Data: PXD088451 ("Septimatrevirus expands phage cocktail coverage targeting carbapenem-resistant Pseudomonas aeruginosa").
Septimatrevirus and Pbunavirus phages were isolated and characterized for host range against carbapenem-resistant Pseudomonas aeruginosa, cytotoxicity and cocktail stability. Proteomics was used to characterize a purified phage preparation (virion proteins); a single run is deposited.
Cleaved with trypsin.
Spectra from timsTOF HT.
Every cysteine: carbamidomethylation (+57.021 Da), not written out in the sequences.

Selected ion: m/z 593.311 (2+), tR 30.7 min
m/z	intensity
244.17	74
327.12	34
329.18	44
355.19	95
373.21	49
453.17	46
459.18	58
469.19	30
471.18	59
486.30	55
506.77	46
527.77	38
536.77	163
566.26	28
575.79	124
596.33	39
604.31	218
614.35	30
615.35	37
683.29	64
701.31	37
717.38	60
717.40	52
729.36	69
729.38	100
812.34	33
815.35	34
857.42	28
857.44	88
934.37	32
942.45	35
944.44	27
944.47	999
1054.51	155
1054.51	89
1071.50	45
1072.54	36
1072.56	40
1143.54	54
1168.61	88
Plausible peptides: unassigned